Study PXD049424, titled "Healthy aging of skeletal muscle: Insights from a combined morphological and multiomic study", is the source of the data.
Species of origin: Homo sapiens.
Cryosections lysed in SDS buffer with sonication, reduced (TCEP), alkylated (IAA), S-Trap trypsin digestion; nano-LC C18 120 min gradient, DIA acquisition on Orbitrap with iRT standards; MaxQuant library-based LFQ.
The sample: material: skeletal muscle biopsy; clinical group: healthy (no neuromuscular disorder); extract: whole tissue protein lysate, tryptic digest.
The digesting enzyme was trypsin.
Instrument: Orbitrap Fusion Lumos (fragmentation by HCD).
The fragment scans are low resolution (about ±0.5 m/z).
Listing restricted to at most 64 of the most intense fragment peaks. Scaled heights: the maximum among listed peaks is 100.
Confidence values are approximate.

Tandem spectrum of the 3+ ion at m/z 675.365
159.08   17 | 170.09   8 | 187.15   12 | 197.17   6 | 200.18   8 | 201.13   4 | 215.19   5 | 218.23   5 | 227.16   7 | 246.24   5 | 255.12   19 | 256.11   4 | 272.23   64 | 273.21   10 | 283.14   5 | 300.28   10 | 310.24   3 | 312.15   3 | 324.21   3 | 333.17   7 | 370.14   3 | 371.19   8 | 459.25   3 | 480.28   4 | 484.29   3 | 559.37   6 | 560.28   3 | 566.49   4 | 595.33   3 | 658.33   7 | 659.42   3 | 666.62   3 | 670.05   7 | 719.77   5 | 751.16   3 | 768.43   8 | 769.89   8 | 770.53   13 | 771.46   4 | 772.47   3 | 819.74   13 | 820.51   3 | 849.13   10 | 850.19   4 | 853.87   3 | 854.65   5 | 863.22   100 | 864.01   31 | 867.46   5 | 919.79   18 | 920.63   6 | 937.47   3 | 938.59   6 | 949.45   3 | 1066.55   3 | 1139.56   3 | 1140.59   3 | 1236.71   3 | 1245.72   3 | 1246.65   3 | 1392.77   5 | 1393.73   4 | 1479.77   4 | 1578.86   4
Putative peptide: WISVTTEEIRETVFSVK (almost certain, 99%)
Modifications: none
Theoretical neutral mass: 2023.0626 Da
Explained intensity: 46%
Cleavages seen: 7 of 16
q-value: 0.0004
Protein match: Titin (TTN, Q8WZ42)
Order not fixed by the main ion series: T5-V13, V16-K17
Marked peaks: {"immonium W": 159.08, "y2": 246.24, "a2": 272.23, "b2": 300.28, "y3": 333.17, "y4": 480.28, "a5": 559.37, "y13 2+": 769.89, "y14 2+": 819.74, "y15 2+": 863.22, "y16 2+": 919.79}